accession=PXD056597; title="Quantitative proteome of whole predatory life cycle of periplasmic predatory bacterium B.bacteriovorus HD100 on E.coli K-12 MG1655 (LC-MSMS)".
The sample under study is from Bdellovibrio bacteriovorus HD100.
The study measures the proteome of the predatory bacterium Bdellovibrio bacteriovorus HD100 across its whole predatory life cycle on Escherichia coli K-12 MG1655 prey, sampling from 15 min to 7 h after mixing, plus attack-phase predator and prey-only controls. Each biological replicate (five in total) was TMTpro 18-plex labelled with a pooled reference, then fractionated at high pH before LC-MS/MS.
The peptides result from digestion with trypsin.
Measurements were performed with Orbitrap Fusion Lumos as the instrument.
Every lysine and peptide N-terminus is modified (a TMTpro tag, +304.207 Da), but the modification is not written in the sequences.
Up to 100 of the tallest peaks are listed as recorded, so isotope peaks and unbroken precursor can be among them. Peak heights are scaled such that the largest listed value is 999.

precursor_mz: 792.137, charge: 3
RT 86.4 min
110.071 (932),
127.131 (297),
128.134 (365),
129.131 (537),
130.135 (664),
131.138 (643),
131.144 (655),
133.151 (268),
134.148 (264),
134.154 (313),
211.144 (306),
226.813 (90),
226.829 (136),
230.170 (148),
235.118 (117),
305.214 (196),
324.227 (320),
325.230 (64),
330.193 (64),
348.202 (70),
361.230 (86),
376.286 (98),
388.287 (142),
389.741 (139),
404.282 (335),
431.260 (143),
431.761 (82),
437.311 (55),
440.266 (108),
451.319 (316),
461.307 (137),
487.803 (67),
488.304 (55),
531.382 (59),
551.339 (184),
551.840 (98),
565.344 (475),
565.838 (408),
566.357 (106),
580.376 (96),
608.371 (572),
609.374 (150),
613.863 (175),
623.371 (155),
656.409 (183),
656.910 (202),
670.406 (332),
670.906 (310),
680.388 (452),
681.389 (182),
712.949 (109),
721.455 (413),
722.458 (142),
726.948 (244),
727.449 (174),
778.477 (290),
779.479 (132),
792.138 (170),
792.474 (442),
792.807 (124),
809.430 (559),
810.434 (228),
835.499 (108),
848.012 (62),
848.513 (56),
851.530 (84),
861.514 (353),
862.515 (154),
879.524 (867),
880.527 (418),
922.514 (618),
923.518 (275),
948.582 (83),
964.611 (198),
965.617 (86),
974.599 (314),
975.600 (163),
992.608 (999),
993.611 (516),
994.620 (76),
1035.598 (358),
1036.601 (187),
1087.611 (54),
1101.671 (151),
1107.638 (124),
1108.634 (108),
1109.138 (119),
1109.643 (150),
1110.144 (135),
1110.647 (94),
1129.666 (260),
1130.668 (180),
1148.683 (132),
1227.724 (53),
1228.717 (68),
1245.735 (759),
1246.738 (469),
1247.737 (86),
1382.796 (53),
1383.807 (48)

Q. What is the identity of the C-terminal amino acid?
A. K, lysine.

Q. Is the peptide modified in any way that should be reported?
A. The answer is no.

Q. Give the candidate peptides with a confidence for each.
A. VGFIGTLHPLLLEDNK - 0.99

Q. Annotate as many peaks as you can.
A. 110.071 (immonium H); 127.131 (reporter ion); 128.134 (reporter ion); 129.131 (reporter ion); 130.135 (reporter ion); 131.138 (reporter ion); 131.144 (reporter ion); 133.151 (reporter ion); 134.148 (reporter ion); 134.154 (reporter ion); 211.144 (internal-PL); 235.118 (internal-HP); 305.214 (intact tag); 324.227 (internal-PLL); 325.230 (internal-PLL iso1); 348.202 (internal-LHP); 376.286 (a1); 404.282 (b1); 437.311 (internal-PLLL); 451.319 (y1); 461.307 (b2); 565.838 (y7-H2O++); 566.357 (internal-PLLLE); 580.376 (a3); 608.371 (b3); 609.374 (b3 iso1); 613.863 (b9++); 623.371 (y8++); 670.406 (b10++); 670.906 (b10++ iso1); 680.388 (y3); 681.389 (y3 iso1); 721.455 (b4); 722.458 (b4 iso1); 726.948 (b11++); 727.449 (b11++ iso1); 778.477 (b5); 779.479 (b5 iso1); 792.138 (p+++); 792.474 (p+++ iso1); 792.807 (p+++ iso2); 809.430 (y4); 810.434 (y4 iso1); 848.012 (b13++); 848.513 (b13++ iso1); 851.530 (a6); 861.514 (b6-H2O); 862.515 (b6-H2O iso1); 879.524 (b6); 880.527 (b6 iso1); 922.514 (y5); 923.518 (y5 iso1); 964.611 (a7); 965.617 (a7 iso1); 974.599 (b7-H2O); 975.600 (b7-H2O iso1); 992.608 (b7); 993.611 (b7 iso1); 994.620 (b7 iso2); 1035.598 (y6); 1036.601 (y6 iso1); 1101.671 (a8); 1129.666 (b8); 1130.668 (b8 iso1); 1148.683 (y7); 1227.724 (y8-H2O); 1228.717 (y8-NH3); 1245.735 (y8); 1246.738 (y8 iso1); 1247.737 (y8 iso2); 1382.796 (y9); 1383.807 (y9 iso1)